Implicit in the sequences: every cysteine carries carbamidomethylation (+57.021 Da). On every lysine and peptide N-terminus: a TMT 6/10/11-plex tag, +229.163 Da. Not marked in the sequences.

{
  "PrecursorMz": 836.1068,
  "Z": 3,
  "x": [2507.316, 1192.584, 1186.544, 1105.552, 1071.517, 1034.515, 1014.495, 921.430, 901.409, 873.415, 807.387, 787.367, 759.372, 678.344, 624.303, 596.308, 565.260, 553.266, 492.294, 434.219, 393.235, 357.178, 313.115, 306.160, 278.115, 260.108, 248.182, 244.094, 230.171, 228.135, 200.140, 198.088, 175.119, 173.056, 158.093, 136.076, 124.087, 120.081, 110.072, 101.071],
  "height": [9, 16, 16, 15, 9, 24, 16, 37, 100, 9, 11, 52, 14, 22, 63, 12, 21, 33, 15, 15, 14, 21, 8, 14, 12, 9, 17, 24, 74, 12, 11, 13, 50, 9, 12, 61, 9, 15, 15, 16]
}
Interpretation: FIEDLNMYEASKDGLFR
Estimated probability: 0.60
Explained peaks: 120.08 = imm F, 136.08 = imm Y, 158.09 = y1-NH3, 175.12 = y1, 230.17 = tag ion, 492.29 = y4

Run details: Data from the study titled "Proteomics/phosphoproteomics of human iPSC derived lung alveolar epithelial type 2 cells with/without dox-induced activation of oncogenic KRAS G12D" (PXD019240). Sample from Homo sapiens. The sample: strain: iPSC line with NKX2-1 GFP and SFTPC tdTomato reporters; material: iPSC-derived alveolar epithelial type 2 cells; genotype: doxycycline-inducible KRAS G12D in AAVS1; extract: whole proteome; tmt mix: doxycycline vs vehicle. For digestion, trypsin was used. The mass spectrometer was Q Exactive HF-X. Peaks come from MaxQuant's processed lists, in which most multiply charged fragments are given as 1+.